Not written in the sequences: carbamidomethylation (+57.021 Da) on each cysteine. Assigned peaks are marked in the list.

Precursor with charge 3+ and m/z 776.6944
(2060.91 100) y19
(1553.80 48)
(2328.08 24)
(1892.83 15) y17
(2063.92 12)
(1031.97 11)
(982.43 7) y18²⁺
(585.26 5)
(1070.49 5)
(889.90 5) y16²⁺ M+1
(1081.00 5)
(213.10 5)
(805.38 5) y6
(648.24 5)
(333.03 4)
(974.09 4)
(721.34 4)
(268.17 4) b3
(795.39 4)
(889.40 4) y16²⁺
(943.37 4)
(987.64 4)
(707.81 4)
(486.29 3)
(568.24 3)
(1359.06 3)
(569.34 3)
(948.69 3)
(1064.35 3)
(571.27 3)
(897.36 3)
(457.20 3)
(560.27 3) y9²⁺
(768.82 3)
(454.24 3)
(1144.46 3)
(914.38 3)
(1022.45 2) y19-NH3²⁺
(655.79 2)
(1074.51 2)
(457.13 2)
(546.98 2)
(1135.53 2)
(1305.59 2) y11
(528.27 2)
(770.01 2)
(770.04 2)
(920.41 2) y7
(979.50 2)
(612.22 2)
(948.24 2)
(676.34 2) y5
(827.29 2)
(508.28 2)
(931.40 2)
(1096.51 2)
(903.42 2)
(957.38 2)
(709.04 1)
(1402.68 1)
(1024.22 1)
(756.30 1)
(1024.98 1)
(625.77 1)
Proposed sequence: APVPADSNS(fo)GVGEKADEELMQR, probability 0.20; alternatively APVPADS(fo)NSGVGEKADEELMQR, probability 0.20
The doubt is over which residue is modified.
Neutral mass: 2327.061 Da

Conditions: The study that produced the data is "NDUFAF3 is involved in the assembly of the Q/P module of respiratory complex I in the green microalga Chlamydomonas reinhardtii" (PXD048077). The analysed material came from Chlamydomonas reinhardtii. Conditions of this sample: material: purified mitochondria; extract: immunoprecipitation eluate. Protein cleavage by trypsin. Data acquired on Q Exactive.